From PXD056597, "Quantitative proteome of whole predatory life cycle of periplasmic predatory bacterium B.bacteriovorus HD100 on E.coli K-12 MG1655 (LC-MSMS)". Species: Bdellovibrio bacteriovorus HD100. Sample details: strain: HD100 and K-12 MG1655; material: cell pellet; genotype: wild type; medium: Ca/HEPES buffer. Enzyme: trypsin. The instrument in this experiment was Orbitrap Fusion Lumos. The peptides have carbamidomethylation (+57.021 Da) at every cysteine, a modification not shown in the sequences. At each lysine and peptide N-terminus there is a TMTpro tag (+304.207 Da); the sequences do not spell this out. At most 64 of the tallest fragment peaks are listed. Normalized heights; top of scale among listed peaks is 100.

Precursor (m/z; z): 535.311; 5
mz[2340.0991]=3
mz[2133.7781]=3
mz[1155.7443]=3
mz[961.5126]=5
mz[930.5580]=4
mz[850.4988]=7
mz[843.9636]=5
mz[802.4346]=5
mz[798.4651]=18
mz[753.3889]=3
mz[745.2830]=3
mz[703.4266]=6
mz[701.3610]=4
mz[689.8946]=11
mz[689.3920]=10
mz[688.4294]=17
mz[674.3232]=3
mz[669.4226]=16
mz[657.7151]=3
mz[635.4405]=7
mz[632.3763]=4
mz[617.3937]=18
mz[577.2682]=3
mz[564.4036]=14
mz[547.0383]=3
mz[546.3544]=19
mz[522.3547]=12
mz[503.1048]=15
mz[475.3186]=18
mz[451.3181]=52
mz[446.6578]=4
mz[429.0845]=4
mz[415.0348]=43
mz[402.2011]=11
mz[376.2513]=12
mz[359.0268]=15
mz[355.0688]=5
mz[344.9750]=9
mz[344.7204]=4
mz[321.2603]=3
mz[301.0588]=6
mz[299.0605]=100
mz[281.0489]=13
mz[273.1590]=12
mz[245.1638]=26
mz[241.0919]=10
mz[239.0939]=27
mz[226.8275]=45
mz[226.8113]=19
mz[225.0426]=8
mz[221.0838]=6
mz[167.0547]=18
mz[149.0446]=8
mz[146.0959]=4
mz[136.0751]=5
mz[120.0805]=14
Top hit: AVAAAIEPHVNPETFSVALK
Probability: 99%
Alternatives: none
Modifications: only the fixed ones; Calculated mass: 2671.5194 Da; Cleavages seen: 12 of 19; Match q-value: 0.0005; Protein: Glutamine--fructose-6-phosphate aminotransferase [isomerizing] (glmS, Q6MHW0); Residues: 262-281; Taxon: Bdellovibrio bacteriovorus; Order not fixed by the main ion series: I6-E7, P8-V10, P12-E13, T14-V17
Matched peaks: 451.3181 y1+, 546.3544 b3+, 617.3937 b4+, 475.3186 b2+, 688.4294 b5+, 120.0805 Imm-F, 564.4036 y2+, 376.2513 b1+, 689.8946 b11++ 13C, 689.3920 b11++, 635.4405 y3+, 843.9636 b14-H2O++, 802.4346 b13++, 930.5580 b7+, 632.3763 b10++, 674.3232 int. PHVNPE